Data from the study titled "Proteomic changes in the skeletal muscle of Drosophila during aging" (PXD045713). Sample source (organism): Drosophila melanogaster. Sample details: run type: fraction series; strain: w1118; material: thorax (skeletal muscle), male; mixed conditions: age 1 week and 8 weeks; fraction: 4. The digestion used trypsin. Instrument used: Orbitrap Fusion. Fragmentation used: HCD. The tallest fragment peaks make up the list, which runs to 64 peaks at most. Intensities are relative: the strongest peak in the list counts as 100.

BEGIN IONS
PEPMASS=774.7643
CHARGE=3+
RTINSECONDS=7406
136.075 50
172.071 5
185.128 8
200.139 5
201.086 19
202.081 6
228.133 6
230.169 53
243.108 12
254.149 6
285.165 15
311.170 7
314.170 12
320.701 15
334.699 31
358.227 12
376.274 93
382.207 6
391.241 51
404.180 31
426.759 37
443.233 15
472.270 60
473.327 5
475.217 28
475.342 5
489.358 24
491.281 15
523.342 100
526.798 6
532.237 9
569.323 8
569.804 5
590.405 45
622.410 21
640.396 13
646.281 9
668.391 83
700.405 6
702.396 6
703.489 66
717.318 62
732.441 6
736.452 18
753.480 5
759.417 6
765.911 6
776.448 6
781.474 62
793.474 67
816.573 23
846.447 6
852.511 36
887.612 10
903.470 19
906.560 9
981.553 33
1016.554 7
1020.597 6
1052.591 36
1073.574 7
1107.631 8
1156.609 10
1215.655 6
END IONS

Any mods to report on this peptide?
Reportable modification: yes; a TMT 6/10/11-plex tag on the N-terminus and a TMT 6/10/11-plex tag on K17.

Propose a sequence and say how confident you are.
1) [+229.1629]-QNPVLAEAYSNLGNVFK[+229.1629] (99%)

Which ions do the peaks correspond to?
136.075 imm. Y, 172.071 int GN, 185.128 int LA, 200.139 int NL-CO, 201.086 int AE, 202.081 int SN, 228.133 int NL, 230.169 tag ion, 311.170 int NPV, 314.170 int LAE, 358.227 b(1), 376.274 y(1), 472.270 b(2), 523.342 y(2), 569.323 b(3), 622.410 y(3), 640.396 a(4), 668.391 b(4), 736.452 y(4), 753.480 a(5), 776.448 y(5)-NH3, 781.474 b(5), 793.474 y(5), 852.511 b(6), 906.560 y(6), 981.553 b(7), 1020.597 y(7), 1052.591 b(8), 1107.631 y(8), 1215.655 b(9)